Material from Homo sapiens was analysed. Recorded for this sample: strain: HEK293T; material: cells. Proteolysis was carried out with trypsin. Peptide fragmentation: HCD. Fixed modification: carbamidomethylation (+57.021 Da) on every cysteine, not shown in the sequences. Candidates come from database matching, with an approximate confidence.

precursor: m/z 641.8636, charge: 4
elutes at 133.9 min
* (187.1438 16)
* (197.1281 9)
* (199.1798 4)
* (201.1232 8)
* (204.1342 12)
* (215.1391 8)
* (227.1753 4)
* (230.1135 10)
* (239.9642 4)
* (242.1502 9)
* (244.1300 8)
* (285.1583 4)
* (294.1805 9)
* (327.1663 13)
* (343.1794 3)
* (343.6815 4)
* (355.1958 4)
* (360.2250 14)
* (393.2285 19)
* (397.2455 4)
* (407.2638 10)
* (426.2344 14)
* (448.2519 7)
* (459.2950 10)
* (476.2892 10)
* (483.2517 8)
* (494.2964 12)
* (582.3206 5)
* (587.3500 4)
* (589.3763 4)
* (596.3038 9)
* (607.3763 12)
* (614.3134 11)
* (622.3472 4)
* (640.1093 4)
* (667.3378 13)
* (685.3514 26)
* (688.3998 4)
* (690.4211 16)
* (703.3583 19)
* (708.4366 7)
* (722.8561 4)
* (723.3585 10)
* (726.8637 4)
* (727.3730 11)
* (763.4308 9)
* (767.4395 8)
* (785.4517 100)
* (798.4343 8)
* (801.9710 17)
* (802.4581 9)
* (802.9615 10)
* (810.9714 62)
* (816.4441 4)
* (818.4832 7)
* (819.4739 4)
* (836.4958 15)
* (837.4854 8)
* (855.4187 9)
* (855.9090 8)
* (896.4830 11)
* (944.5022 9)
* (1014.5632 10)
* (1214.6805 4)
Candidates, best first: {"TAATVTSALQPPVLSLTQPTQVGVGK": "strong, 90%"}
Modified residues: none
Chemical formula: C113H194N30O37
Theoretical neutral mass: 2563.4221 Da
Intensity explained: 72%
Order not fixed by the main ion series: T1-A3, T4-A8, P11-L14, S15-L16, T17-Q18, G23-V24, G25-K26
Ion assignments:
- int LT-28, 187.1438
- int PV, 197.1281
- int TV, 201.1232
- y2, 204.1342
- int LT, 215.1391
- int TQ, 230.1135
- int LQ, 242.1502
- b3, 244.1300
- int QVG, 285.1583
- y6^2, 294.1805
- b4-18, 327.1663
- y4, 360.2250
- y8^2, 393.2285
- int PVLS, 397.2455
- int PPVL, 407.2638
- b5-18, 426.2344
- y9-18^2, 448.2519
- y5, 459.2950
- int PPVLS, 494.2964
- y6, 587.3500
- b7-18, 614.3134
- b8-18, 685.3514
- y7, 688.3998
- b8, 703.3583
- y8-18, 767.4395
- y8, 785.4517
- b9-18, 798.4343
- y16-18^2, 801.9710
- y16-17^2, 802.4581
- y16-17^2 13C, 802.9615
- y16^2, 810.9714
- b9, 816.4441
- y9-17, 896.4830
- b10, 944.5022
- y10, 1014.5632
- y12, 1214.6805